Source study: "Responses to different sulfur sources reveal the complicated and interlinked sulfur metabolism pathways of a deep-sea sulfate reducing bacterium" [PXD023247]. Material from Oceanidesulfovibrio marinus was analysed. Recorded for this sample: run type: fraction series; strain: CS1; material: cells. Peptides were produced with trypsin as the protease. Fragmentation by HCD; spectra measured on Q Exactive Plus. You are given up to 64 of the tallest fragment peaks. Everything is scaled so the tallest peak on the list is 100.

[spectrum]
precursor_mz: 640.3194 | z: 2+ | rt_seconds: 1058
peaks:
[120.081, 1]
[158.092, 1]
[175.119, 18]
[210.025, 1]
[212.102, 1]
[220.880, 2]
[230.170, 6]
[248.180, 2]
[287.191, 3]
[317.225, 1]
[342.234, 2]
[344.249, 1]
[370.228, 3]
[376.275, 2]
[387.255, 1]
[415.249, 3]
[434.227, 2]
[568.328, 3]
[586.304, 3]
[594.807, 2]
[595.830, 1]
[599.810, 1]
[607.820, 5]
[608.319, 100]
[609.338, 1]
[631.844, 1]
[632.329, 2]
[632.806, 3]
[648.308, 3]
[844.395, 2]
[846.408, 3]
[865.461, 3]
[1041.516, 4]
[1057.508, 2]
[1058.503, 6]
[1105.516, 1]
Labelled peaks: imm. F = 120.081; y1-NH3 = 158.092; y1 = 175.119; whole tag = 230.170; b1 = 287.191; b2-CH4SO = 370.228; b2 = 434.227; b4-CH4SO = 568.328; prec-CH4SO++ = 608.319; b4 = 632.329; y5 = 648.308; y7 = 846.408; b8-CH4SO = 1041.516; b8 = 1105.516
Match: (+229.16)-GM(+15.99)PTPNFDR
Match probability: 99%
Competing matches: none
Mods: a TMT 6/10/11-plex tag on the N-terminus and oxidation on M2 | Elemental formula: C52[13C]4H87N14[15N]O17S | Theoretical neutral mass: 1278.6230 Da | Precursor mass error: +1.0 ppm | Explained intensity: 76% | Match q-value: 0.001 | Precursor neutral mass: 1278.624 Da